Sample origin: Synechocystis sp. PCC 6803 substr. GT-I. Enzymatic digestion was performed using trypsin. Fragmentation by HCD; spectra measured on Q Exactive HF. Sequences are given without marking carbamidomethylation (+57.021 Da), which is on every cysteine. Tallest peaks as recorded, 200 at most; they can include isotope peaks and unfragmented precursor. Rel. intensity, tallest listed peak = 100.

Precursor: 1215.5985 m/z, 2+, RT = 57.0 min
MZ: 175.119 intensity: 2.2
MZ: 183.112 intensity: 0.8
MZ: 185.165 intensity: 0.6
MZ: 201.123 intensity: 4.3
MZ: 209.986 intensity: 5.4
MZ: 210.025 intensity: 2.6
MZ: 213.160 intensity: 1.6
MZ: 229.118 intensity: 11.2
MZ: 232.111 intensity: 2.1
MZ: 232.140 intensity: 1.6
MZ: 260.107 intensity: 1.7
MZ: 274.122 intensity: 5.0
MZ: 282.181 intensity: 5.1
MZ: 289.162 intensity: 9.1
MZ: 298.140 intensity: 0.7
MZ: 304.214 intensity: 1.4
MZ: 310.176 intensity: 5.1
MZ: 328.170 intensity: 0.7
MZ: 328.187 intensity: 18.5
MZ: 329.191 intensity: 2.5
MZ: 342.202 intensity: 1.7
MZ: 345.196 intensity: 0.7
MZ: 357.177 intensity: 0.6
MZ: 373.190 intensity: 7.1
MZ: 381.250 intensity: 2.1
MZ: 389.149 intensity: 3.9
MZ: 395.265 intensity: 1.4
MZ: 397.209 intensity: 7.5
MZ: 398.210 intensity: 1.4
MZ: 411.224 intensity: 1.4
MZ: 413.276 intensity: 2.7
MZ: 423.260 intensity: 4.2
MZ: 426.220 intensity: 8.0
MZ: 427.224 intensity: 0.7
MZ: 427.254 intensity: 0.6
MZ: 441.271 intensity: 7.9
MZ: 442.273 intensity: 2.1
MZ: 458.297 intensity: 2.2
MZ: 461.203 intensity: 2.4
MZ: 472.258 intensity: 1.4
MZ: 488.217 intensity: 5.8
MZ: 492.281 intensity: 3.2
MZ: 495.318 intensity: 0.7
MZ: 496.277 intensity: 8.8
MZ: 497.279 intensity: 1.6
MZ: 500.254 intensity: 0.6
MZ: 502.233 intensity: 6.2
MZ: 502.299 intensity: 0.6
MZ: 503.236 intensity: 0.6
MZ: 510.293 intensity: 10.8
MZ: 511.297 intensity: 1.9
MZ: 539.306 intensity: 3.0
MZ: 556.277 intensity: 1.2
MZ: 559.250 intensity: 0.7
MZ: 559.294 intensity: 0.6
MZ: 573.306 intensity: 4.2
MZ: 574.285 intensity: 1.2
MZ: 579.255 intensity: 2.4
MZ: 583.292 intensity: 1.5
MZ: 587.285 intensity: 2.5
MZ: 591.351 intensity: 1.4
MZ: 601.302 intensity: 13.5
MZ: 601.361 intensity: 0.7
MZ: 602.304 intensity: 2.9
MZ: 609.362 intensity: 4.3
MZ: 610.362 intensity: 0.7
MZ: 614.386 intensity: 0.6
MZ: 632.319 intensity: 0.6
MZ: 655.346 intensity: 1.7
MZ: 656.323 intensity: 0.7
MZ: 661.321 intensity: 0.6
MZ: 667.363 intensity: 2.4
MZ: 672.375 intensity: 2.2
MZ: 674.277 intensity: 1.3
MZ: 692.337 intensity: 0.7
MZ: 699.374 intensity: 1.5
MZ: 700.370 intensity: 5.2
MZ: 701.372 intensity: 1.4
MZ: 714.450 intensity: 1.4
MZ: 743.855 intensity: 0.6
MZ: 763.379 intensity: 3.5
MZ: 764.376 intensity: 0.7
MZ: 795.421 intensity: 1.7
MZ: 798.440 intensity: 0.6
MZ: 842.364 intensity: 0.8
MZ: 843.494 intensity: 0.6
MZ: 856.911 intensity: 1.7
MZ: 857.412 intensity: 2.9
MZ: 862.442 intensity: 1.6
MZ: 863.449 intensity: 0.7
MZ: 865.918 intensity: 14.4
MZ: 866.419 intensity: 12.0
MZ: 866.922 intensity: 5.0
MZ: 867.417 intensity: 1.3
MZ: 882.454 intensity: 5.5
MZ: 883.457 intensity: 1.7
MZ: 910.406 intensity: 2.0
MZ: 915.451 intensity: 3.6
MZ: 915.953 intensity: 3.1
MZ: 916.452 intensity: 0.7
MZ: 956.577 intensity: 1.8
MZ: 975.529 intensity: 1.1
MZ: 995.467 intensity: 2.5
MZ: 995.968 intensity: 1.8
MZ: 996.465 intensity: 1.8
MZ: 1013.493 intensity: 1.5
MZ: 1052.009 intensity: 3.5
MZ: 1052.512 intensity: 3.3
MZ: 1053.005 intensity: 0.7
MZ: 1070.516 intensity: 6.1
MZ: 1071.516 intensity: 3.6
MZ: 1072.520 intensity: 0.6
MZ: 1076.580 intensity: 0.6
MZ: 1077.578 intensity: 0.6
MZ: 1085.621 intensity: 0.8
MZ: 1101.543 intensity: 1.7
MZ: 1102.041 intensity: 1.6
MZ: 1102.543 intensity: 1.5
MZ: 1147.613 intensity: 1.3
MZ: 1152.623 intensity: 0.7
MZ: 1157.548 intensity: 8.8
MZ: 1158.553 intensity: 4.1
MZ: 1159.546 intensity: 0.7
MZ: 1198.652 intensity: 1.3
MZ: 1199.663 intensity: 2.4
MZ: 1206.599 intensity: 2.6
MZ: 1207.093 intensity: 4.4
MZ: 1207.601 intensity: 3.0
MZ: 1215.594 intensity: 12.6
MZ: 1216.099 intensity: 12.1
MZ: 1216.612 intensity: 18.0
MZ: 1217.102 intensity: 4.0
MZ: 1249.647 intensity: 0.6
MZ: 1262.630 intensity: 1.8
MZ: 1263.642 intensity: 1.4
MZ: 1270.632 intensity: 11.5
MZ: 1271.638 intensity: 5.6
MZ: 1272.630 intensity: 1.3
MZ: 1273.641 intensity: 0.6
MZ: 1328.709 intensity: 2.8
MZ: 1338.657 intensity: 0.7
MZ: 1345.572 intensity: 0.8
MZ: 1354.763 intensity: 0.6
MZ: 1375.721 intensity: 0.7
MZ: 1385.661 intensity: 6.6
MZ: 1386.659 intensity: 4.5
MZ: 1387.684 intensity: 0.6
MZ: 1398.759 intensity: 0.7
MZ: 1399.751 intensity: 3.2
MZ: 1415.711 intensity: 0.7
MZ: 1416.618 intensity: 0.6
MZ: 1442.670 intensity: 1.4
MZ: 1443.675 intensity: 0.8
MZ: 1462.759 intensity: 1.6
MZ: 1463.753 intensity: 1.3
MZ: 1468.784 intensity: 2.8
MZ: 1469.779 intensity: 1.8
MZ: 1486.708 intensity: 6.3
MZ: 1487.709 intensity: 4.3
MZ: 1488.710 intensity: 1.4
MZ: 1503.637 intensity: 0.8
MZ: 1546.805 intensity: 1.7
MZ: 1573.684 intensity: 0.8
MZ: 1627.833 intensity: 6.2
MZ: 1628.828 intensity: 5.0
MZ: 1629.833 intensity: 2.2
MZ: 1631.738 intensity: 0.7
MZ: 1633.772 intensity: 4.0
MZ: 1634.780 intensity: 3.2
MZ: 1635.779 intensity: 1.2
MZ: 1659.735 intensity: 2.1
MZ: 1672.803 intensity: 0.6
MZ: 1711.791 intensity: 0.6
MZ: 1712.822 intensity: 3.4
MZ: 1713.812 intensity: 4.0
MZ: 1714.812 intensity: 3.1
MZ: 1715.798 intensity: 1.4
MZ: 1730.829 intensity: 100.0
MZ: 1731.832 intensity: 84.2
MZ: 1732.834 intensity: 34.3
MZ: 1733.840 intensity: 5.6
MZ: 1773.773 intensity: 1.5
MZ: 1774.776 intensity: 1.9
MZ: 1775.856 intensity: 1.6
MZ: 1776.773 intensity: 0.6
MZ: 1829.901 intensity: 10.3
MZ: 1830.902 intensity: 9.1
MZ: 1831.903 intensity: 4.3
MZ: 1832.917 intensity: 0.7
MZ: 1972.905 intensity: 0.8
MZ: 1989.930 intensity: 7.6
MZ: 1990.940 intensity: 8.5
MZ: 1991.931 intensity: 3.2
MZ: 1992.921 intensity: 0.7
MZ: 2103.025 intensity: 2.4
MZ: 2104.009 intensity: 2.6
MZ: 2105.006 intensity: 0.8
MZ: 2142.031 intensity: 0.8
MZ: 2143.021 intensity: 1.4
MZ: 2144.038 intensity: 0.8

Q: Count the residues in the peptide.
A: A total of 22 residues.

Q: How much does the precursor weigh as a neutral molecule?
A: Mass (neutral) 2429.182 Da, computed as (m/z − 1.00728) × 2.

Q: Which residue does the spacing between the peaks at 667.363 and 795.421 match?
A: Delta = 128.058; match: glutamine (Q) (residue mass 128.059).

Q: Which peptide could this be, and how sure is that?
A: EVVLCVPFTDLSGMSQQLHGGR
Confidence in the match: almost certain, 99%

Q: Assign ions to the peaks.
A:
175.119	y1
185.165	int. VL-CO
201.123	a2
213.160	int. VL
229.118	b2
232.111	int. CV-CO
232.140	y2
260.107	int. CV
274.122	int. LC
289.162	y3
310.176	b3-H2O
328.187	b3
329.191	b3 isotope
373.190	int. VLC
413.276	a4
423.260	b4-H2O
426.220	y4
427.224	y4 isotope
441.271	b4
442.273	b4 isotope
461.203	int. PFTD
472.258	int. VVLC
539.306	y5
573.306	a5
574.285	int. PFTDL
583.292	b5-H2O
601.302	b5
602.304	b5 isotope
661.321	int. PFTDLS
667.363	y6
672.375	a6
700.370	b6
701.372	b6 isotope
743.855	y14 2+
795.421	y7
856.911	y16-H2O 2+
857.412	y16-NH3 2+
865.918	y16 2+
866.419	y16 2+ isotope
866.922	y16 2+ 2nd isotope
867.417	y16 2+ 3rd isotope
882.454	y8
883.457	y8 isotope
915.451	y17 2+
915.953	y17 2+ isotope
916.452	y17 2+ 2nd isotope
995.467	y18 2+
995.968	y18 2+ isotope
996.465	y18 2+ 2nd isotope
1013.493	y9
1052.009	y19 2+
1052.512	y19 2+ isotope
1053.005	y19 2+ 2nd isotope
1070.516	y10
1071.516	y10 isotope
1072.520	y10 2nd isotope
1101.543	y20 2+
1102.041	y20 2+ isotope
1102.543	y20 2+ 2nd isotope
1157.548	y11
1158.553	y11 isotope
1159.546	y11 2nd isotope
1206.599	p-H2O 2+
1207.093	p-NH3 2+
1207.601	p-NH3 2+ isotope
1215.594	p 2+
1216.099	p 2+ isotope
1270.632	y12
1271.638	y12 isotope
1272.630	y12 2nd isotope
1273.641	y12 3rd isotope
1385.661	y13
1386.659	y13 isotope
1486.708	y14
1487.709	y14 isotope
1488.710	y14 2nd isotope
1633.772	y15
1634.780	y15 isotope
1635.779	y15 2nd isotope
1712.822	y16-H2O
1713.812	y16-NH3
1714.812	y16-NH3 isotope
1730.829	y16
1731.832	y16 isotope
1732.834	y16 2nd isotope
1733.840	y16 3rd isotope
1829.901	y17
1830.902	y17 isotope
1831.903	y17 2nd isotope
1832.917	y17 3rd isotope
1972.905	y18-NH3
1989.930	y18
1990.940	y18 isotope
1991.931	y18 2nd isotope
1992.921	y18 3rd isotope
2103.025	y19
2142.031	b19
2143.021	b19 isotope
2144.038	b19 2nd isotope

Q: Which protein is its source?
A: Triosephosphate isomerase (tpiA, Q59994), residues 38 to 59.

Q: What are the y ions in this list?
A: y1, y2, y3, y4, y5, y6, y7, y8, y9, y10, y11, y12, y13, y14, y15, y16, y17, y18, y19 and y20.